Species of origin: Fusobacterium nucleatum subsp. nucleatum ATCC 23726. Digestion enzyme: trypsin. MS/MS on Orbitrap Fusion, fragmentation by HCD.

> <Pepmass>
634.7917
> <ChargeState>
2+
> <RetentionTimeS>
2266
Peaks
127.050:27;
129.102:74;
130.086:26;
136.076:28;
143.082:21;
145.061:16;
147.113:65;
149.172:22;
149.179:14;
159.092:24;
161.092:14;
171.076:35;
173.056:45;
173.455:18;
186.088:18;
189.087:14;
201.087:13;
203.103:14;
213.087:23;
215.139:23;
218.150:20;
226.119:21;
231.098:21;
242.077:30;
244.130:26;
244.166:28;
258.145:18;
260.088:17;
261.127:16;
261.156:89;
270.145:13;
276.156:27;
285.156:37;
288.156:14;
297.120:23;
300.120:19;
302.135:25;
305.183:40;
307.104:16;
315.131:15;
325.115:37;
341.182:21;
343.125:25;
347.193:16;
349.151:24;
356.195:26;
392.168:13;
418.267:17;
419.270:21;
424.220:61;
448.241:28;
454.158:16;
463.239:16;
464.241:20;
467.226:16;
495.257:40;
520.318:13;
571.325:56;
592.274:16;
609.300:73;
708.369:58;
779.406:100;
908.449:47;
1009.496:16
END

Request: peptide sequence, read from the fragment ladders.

Neutral precursor mass: 1267.569 Da, from m/z 634.7917 at charge 2+.

The y-ion series, read from the C-terminus, with a start of 19.018 (water plus a proton):
y1 147.113: +128.095 = K
y2 261.156: +114.043 = N
y3 424.220: +163.064 = Y
y4 495.257: +71.037 = A
y5 609.300: +114.043 = N
y6 708.369: +99.069 = V
y7 779.406: +71.037 = A
y8 908.449: +129.043 = E
y9 1009.496: +101.047 = T
Gap from the last y ion to MH+: 259.08 = maybe C(+57.02) + V, or M + Q; order not shown

b ions in order from the N-terminus, measured from a proton (1.007):
b2 173.056: +172.049 = maybe D + G; order not shown
b3 260.088: +87.032 = S

Reading, N- to C-terminus: [172.049 Da]STEAVNAYNK (unresolved stretches are given as masses).

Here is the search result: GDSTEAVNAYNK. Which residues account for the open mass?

The gap of 172.049 is GD, calculated 172.048.
The peptide's calculated mass is 1267.568 Da.

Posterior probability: 99%
Peak identities: 779.406 (y(7)), 261.156 (y(2)), 129.102 (y(1)-H2O), 609.300 (y(5)), 147.113 (y(1)), 424.220 (y(3)), 708.369 (y(6)), 908.449 (y(8)), 173.056 (b(2)), 495.257 (y(4)), 285.156 (int AVN), 171.076 (int ST-H2O), 242.077 (b(3)-H2O), 136.076 (immonium Y), 356.195 (int AVNA), 244.130 (y(2)-NH3), 130.086 (y(1)-NH3), 343.125 (b(4)-H2O), 302.135 (int TEA), 349.151 (int NAY), 213.087 (int TE-H2O), 231.098 (int TE), 186.088 (int NA), 260.088 (b(3)), 1009.496 (y(9)), 592.274 (y(5)-NH3), 145.061 (a(2)), 189.087 (int ST), 203.103 (int TE-CO), 161.092 (int ST-CO), 201.087 (int EA)